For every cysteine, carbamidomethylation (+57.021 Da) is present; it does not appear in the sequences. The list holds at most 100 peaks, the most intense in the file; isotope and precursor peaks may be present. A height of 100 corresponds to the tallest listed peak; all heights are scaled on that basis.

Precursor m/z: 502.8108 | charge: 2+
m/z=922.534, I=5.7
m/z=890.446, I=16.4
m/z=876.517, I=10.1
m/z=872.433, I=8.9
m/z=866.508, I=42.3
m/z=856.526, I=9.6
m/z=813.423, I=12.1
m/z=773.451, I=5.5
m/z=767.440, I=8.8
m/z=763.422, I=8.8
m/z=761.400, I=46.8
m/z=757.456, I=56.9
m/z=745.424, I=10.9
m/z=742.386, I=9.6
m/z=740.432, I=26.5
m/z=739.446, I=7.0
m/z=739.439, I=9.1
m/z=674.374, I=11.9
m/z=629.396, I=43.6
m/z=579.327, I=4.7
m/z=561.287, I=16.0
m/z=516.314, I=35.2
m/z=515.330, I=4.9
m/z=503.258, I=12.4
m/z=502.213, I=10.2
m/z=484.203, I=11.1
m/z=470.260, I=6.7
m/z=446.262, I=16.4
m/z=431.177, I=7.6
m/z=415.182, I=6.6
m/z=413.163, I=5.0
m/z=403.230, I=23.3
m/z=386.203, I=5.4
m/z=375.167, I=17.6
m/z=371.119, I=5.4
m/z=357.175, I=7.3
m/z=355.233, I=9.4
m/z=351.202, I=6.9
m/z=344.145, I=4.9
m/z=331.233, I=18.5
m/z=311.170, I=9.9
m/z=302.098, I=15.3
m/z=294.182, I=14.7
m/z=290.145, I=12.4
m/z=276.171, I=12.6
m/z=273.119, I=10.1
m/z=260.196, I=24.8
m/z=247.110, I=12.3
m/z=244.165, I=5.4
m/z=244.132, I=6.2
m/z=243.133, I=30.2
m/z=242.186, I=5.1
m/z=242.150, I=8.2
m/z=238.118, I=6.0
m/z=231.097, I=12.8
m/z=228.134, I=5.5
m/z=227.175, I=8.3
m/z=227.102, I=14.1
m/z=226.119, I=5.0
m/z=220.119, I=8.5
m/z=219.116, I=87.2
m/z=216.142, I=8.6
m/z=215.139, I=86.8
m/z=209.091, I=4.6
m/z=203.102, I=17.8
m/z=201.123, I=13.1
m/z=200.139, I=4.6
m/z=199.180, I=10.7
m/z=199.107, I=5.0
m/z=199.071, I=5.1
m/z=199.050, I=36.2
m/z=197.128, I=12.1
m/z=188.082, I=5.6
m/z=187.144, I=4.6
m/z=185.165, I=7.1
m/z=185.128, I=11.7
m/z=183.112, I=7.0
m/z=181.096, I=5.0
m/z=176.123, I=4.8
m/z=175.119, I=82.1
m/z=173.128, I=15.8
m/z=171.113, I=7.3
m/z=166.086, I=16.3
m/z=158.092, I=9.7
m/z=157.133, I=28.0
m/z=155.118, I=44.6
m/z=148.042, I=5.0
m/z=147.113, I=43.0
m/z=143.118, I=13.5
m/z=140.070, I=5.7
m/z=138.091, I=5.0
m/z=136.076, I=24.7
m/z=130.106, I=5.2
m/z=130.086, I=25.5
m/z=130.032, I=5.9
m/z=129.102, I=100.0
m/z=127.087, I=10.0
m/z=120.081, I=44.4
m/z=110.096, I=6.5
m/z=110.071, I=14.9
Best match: KDVAALLFK
Posterior probability: 0.75
Fragment matches: [(147.113, "y1 +K"), (294.182, "y2 +F"), (876.517, "y8"), (244.132, "b2 +KD"), (129.102, "y1-H2O"), (130.086, "y1-NH3"), (276.171, "y2-H2O"), (226.119, "b2-H2O"), (227.102, "b2-NH3"), (199.107, "b4-NH3^2+"), (120.081, "imm(F)"), (130.106, "y1-H2O M+1")]

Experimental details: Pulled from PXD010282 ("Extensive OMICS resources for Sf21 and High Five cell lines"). Species listed for the study: Spodoptera frugiperda and Trichoplusia ni. Recorded for this sample: strain: Sf21; material: cells; extract: tryptic peptides, high pH reversed-phase prefractionated; method: MaxQuant Andromeda peak list, HCD FTMS. Cleavage enzyme: trypsin. Note that fragments of known charge are reported as if singly charged.